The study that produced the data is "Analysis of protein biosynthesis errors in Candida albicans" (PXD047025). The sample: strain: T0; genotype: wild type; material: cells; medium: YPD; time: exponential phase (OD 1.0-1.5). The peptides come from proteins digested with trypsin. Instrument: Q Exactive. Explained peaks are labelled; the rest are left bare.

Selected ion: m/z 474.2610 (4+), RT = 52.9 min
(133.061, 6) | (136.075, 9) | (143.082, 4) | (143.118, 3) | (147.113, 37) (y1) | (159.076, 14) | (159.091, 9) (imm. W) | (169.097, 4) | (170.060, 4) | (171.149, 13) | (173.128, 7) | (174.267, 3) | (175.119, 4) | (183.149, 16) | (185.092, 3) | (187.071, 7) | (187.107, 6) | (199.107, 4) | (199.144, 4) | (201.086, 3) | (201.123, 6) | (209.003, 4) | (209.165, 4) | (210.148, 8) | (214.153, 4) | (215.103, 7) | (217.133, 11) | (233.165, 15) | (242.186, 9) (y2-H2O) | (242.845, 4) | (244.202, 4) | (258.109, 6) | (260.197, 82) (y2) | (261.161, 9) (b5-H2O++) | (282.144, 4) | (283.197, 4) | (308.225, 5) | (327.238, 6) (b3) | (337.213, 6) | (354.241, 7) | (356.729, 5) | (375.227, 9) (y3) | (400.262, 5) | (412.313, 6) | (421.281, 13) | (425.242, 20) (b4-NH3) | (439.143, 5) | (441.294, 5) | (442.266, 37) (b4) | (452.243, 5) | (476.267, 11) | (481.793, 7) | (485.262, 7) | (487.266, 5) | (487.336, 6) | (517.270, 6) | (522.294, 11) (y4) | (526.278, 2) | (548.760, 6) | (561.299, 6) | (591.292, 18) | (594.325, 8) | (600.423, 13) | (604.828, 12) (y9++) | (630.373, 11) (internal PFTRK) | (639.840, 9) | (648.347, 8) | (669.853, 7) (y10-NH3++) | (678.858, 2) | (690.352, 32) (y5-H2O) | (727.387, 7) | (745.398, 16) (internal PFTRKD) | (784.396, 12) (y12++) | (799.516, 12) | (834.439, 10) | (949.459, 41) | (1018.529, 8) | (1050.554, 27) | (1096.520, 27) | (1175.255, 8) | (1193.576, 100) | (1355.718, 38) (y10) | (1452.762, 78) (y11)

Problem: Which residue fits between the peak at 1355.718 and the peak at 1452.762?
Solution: Spacing 97.044 -> proline (P), residue mass 97.053.

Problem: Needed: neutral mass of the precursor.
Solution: Subtract 1.00728 from the m/z and multiply the result by 4: 1893.015 Da.

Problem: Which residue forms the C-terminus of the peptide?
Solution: Lysine, written K.

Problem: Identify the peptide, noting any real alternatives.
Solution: KVVDPFTRKDWFDIK (99%)

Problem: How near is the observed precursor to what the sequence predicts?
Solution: The calculated value is m/z 474.2610, and the resulting error is 0.0 ppm.

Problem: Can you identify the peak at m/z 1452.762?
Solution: m/z 1452.762 represents y11, namely the last 11 residues (PFTRKDWFDIK), charge 1+.

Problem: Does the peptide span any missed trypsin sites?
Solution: 3 skipped, after K1, R8 and K9.

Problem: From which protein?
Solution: Small ribosomal subunit protein eS1 (RPS1, P40910), residues 19 to 33.